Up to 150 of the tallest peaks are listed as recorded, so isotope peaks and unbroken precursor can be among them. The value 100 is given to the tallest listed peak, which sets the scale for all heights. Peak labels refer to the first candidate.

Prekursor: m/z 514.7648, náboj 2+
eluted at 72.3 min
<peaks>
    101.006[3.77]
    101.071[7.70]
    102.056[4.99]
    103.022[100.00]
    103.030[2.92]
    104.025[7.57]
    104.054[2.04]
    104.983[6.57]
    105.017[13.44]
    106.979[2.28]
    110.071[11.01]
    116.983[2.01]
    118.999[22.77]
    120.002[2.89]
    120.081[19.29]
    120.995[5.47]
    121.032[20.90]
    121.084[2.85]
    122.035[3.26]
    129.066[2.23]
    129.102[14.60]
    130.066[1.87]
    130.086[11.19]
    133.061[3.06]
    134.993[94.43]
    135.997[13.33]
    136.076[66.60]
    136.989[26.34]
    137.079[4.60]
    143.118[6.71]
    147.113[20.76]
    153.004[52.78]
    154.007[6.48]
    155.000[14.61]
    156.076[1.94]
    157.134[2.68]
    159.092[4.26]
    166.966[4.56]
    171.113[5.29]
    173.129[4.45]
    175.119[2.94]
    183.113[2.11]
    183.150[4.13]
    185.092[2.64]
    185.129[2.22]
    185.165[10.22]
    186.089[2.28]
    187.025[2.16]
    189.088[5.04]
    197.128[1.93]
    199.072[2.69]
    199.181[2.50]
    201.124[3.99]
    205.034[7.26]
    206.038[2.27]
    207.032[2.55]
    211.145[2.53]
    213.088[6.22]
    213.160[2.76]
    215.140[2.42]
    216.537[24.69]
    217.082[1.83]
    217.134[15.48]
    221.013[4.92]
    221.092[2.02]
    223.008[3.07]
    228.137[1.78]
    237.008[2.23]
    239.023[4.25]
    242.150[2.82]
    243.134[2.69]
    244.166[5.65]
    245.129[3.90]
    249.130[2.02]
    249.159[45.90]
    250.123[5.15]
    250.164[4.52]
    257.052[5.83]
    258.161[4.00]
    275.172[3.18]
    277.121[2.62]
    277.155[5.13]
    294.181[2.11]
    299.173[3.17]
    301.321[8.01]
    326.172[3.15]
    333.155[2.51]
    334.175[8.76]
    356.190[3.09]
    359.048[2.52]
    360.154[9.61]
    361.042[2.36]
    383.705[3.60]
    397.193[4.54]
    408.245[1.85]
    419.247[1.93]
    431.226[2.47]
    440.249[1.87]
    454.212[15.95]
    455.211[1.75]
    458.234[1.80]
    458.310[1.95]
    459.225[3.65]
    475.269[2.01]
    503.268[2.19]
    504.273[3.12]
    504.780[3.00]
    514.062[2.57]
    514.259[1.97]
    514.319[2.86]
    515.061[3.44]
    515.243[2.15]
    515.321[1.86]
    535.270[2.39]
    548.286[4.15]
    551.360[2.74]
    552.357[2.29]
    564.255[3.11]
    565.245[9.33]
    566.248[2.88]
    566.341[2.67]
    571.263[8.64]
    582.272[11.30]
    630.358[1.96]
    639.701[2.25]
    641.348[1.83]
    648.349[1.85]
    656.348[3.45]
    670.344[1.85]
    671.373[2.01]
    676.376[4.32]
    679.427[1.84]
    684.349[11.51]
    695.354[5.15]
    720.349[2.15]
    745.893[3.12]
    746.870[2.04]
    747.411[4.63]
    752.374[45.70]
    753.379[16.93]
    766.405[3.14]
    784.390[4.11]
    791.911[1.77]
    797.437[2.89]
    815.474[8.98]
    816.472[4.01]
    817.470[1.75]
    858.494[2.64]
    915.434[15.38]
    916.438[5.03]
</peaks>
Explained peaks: 101.071 -> immonium Q; 120.081 -> immonium F; 121.084 -> immonium F M+1; 129.102 -> y1-H2O; 130.086 -> y1-NH3; 136.076 -> immonium Y; 137.079 -> immonium Y M+1; 147.113 -> y1; 249.159 -> a2; 250.123 -> y2; 250.164 -> a2 M+1; 277.155 -> b2; 299.173 -> int GIQ; 333.155 -> int QGF; 334.175 -> b3; 356.190 -> int GIQG; 397.193 -> y3; 454.212 -> y4; 455.211 -> y4 M+1; 565.245 -> y5-NH3; 566.248 -> y5-NH3 M+1; 582.272 -> y5; 695.354 -> y6; 752.374 -> y7; 753.379 -> y7 M+1; 915.434 -> y8; 916.438 -> y8 M+1
Peptide call: LYGIQGFCK
Match probability: 99%
PTMs: none
Calculated mass: 1027.5161 Da
Precursor error: -1.0 ppm
Intensity explained: 31%
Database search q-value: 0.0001
Source protein: GrpE protein homolog 1, mitochondrial (Grpel1, Q99LP6)
Protein positions: 101-109
Species: Mus musculus
Neutral mass: 1027.515 Da

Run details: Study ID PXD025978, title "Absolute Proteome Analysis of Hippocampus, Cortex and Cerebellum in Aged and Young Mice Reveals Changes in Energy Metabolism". The sample material stems from Mus musculus. Experimental condition: strain: C57BL/10J; extract: SDS lysate, MED FASP LysC and trypsin digest. Protease: trypsin. Data were collected with HCD fragmentation on Q Exactive HF.